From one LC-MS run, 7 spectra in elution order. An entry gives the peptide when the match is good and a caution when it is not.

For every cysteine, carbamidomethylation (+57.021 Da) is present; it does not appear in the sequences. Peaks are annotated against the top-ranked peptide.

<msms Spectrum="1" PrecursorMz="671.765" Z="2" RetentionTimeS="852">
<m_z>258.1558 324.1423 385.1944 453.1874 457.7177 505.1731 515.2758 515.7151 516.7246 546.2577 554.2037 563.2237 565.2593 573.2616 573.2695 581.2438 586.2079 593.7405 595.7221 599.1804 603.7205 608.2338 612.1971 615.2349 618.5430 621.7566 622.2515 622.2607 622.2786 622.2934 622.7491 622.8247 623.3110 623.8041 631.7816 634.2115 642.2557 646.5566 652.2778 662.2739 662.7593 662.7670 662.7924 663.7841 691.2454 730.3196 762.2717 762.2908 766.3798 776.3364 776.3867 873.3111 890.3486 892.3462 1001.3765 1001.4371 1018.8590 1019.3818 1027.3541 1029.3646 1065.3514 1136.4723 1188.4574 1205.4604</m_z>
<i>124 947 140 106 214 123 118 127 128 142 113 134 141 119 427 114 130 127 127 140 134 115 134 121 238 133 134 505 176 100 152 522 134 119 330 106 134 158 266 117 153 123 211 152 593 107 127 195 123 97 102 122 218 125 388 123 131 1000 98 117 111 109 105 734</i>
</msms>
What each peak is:
* 505.1731 = y(3) +Y(+79.97)SR
* 634.2115 = y(4) +E
* 691.2454 = y(5) +G
* 762.2908 = y(6) +A
* 890.3486 = y(7) +Q
* 1019.3818 = y(8) +E
* 1205.4604 = y(9) +W
* 324.1423 = b(2) +HW
* 453.1874 = b(3) +E
* 581.2438 = b(4) +Q
* 652.2778 = b(5) +A
* 873.3111 = y(7)-NH3
* 1001.3765 = y(8)-H2O
* 1188.4574 = y(9)-NH3
* 662.7593 = precursor-H2O++
Putative IDs:
- HWEQAGEY(+79.97)SR (confidence 99%)
Mods: phosphorylation on Y8
Intensity explained: 40%
Cleavages seen: 7 of 9
Measured neutral mass: 1341.515 Da
Order not fixed by the main ion series: Y8-R10

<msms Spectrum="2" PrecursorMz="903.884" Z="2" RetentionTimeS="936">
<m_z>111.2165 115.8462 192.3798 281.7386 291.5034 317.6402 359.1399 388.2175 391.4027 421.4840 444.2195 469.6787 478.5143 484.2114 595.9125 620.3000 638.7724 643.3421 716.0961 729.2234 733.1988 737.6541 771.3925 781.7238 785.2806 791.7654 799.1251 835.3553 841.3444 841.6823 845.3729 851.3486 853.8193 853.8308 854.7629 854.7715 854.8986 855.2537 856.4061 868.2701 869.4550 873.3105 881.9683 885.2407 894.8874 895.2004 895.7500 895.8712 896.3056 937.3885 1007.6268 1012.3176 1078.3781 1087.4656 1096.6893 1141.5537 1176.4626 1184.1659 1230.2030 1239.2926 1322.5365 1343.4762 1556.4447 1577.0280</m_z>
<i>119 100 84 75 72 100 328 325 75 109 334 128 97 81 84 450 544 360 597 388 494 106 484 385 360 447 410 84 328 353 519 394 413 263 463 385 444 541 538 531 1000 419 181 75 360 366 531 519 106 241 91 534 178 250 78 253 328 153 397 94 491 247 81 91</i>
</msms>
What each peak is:
* 388.2175 = y(4)
* 643.3421 = y(7) +ASP
* 771.3925 = y(8) +Q
* 1141.5537 = y(12)
* 868.2701 = b(8)
* 841.3444 = b(9)-H3PO4
* 854.8986 = precursor-H3PO4++
* 894.8874 = precursor-H2O++
Putative IDs:
- S(+79.97)QGSPEDSAPQASPGPSK (confidence 55%)
- SQGS(+79.97)PEDSAPQASPGPSK (confidence 35%)
Measured neutral mass: 1805.753 Da

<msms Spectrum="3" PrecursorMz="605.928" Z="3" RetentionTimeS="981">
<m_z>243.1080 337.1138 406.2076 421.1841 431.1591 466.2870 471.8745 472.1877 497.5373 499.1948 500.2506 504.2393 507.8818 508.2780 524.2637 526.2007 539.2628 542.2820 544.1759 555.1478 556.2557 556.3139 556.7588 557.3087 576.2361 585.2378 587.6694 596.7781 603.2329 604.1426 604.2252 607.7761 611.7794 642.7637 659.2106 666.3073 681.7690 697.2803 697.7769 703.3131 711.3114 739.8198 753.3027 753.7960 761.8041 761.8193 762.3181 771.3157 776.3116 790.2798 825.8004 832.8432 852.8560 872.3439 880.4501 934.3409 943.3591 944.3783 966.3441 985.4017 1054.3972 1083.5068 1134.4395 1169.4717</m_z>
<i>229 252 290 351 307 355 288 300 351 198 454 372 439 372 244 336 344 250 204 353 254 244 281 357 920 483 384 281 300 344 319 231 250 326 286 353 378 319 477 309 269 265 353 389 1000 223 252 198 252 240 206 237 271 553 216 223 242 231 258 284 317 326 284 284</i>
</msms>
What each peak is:
* 872.3439 = y(6)
* 943.3591 = y(7) +A
* 472.1877 = y(7)++
* 1169.4717 = y(9) +PE
* 585.2378 = y(9)++
* 524.2637 = y(4)-H2O
* 1054.3972 = y(8)-H2O
* 576.2361 = y(9)-H2O++
* 761.8041 = y(12)-NH3++
* 697.2803 = b(11)-H2O++
* 697.7769 = b(11)-NH3++
Putative IDs:
- IYQQNPEAY(+79.97)SHTER (confidence 60%)
- something else (confidence 40%)
Measured neutral mass: 1814.762 Da

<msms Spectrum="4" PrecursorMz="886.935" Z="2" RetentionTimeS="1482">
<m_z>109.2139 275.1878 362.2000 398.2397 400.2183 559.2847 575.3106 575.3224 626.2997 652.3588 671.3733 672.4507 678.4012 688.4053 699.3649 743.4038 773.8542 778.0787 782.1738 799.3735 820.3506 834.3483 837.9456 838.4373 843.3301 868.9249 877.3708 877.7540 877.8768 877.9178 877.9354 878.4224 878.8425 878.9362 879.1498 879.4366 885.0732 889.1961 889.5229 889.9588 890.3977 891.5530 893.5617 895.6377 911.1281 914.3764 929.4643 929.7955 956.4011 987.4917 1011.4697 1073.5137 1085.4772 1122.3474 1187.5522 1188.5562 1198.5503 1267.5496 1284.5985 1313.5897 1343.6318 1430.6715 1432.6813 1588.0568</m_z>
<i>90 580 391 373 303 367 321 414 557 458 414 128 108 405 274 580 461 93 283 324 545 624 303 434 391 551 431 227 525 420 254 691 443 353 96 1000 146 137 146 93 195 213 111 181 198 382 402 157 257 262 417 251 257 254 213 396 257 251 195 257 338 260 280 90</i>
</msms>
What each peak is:
* 362.2000 = y(3) +SQK
* 575.3106 = y(5) +NV
* 688.4053 = y(6) +I
* 1073.5137 = y(9) +AY(+79.97)A
* 1187.5522 = y(10) +N
* 1430.6715 = y(13) +GSV
* 400.2183 = b(4)
* 1085.4772 = b(10)
* 1198.5503 = b(11) +I
* 671.3733 = y(6)-NH3
* 837.9456 = precursor-H3PO4++
* 877.9354 = precursor-H2O++
* 878.4224 = precursor-NH3++
* 398.2397 = internal-AINV
Putative IDs:
- KVDGSVNAY(+79.97)AINVSQK (confidence 90%)
Mods: phosphorylation on Y9
Intensity explained: 23%
Cleavages seen: 7 of 15
Measured neutral mass: 1771.855 Da
Order not fixed by the main ion series: K1-D3, S5-V6, A8-A10, N12-V13, S14-K16

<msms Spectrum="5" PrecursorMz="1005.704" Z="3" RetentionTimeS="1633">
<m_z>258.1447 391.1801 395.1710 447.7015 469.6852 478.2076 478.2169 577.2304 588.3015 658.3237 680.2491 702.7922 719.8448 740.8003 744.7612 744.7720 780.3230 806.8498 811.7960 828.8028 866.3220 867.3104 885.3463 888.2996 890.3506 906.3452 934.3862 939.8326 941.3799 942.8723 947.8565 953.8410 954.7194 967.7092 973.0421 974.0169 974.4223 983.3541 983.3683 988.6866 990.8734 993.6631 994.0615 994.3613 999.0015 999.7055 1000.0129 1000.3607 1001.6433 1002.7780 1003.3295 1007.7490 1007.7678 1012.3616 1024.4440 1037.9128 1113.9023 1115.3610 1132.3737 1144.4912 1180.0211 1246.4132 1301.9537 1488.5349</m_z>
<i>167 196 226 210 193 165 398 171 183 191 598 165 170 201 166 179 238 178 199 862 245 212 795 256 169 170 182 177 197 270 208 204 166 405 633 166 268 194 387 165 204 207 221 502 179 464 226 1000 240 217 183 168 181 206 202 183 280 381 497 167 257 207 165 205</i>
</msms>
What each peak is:
* 391.1801 = y(3) +DEK
* 478.2169 = y(4) +S
* 888.2996 = y(7) +DS(+79.97)Q
* 1003.3295 = y(8) +D
* 1132.3737 = y(9) +E
* 1246.4132 = y(10) +N
* 680.2491 = y(11)++ +L
* 1488.5349 = y(12) +E
* 744.7720 = y(12)++
* 866.3220 = y(14)++ +NE
* 947.8565 = y(15)++ +Y
* 1012.3616 = y(16)++ +E
* 828.8028 = b(14)++
* 885.3463 = b(15)++ +L
* 258.1447 = y(2)-H2O
* 1115.3610 = y(9)-NH3
* 395.1710 = b(4)-H3PO4
* 447.7015 = b(9)-H3PO4++
* 973.0421 = precursor-H3PO4+++
* 999.7055 = precursor-H2O+++
* 1000.0129 = precursor-NH3+++
Putative IDs:
- HSTS(+79.97)PSLDSEYNEELNEDDS(+79.97)QSDEK (confidence 50%)
- HSTSPS(+79.97)LDSEYNEELNEDDS(+79.97)QSDEK (confidence 15%)
- HS(+79.97)TSPSLDSEYNEELNEDDS(+79.97)QSDEK (confidence 15%)
- HSTSPSLDS(+79.97)EYNEELNEDDS(+79.97)QSDEK (confidence 10%)
- something else (confidence 10%)
Measured neutral mass: 3014.090 Da

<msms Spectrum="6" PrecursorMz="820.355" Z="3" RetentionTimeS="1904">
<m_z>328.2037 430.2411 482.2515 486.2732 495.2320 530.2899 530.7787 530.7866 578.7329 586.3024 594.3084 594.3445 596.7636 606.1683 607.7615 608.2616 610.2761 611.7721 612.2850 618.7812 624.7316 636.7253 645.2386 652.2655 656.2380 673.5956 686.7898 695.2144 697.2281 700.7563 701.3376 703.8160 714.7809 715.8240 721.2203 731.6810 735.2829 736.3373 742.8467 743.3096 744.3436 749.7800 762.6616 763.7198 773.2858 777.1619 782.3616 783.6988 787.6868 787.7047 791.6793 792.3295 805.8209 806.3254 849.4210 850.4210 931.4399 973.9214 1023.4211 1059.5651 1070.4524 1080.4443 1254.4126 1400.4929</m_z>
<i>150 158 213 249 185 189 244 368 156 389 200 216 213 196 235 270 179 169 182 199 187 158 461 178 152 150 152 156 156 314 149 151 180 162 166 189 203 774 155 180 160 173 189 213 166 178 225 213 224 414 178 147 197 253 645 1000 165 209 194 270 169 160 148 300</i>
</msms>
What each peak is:
* 736.3373 = y(6)
* 849.4210 = y(7) +L
* 1059.5651 = y(9) +PI
* 530.2899 = y(9)++
* 594.3084 = y(10)++ +Q
* 715.8240 = y(11)++ +Y(+79.97)
* 636.7253 = b(10)++
* 1400.4929 = b(11) +Q
* 700.7563 = b(11)++
* 805.8209 = b(13)++ +PI
* 973.9214 = y(16)-NH3++
* 701.3376 = b(7)-H3PO4
* 931.4399 = b(9)-H3PO4
* 1254.4126 = b(10)-H2O
* 787.7047 = precursor-H3PO4+++
* 806.3254 = b(13)++ iso1
Putative IDs:
- S(+79.97)SKLSDTTEY(+79.97)QPILSSYSHR (confidence 45%)
- SSKLS(+79.97)DTTEY(+79.97)QPILSSYSHR (confidence 25%)
- SS(+79.97)KLSDTTEY(+79.97)QPILSSYSHR (confidence 15%)
- something else (confidence 15%)
Measured neutral mass: 2458.043 Da

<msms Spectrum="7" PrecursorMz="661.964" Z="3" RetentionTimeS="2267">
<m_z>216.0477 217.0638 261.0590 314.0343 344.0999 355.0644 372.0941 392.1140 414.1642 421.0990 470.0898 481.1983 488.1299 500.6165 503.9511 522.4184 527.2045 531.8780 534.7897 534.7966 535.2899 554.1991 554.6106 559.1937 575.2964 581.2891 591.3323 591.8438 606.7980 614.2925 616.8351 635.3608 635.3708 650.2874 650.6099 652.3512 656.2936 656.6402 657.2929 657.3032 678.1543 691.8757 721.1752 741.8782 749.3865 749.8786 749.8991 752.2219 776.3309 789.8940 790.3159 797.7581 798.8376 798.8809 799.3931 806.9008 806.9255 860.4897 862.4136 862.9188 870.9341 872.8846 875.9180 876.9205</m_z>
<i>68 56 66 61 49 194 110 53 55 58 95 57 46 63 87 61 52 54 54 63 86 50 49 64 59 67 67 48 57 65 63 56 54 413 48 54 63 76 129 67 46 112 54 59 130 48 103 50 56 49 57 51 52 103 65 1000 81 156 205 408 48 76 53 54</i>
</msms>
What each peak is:
* 860.4897 = y(7)
* 534.7966 = y(9)++ +AH
* 591.3323 = y(10)++ +L
* 691.8757 = y(12)++ +NS
* 749.3865 = y(13)++ +D
* 806.9008 = y(14)++ +D
* 870.9341 = y(15)++ +Q
* 372.0941 = b(2) +Y(+79.97)Q
* 862.4136 = y(15)-NH3++
* 355.0644 = b(2)-NH3
* 470.0898 = b(3)-NH3
* 554.1991 = b(9)-NH3++
* 344.0999 = a(2)
* 656.2936 = precursor-NH3+++
* 862.9188 = y(15)-NH3++ iso1
Putative IDs:
- Y(+79.97)QDDNSLAHPNLFIEK (confidence 90%)
Mods: phosphorylation on Y1
Intensity explained: 45%
Cleavages seen: 7 of 15
Measured neutral mass: 1982.870 Da
Order not fixed by the main ion series: N5-S6, A8-H9, P10-K16

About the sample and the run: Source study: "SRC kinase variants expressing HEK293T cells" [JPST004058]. Sample origin: Homo sapiens. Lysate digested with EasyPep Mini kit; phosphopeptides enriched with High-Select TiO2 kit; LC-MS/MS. Cleavage enzyme: trypsin.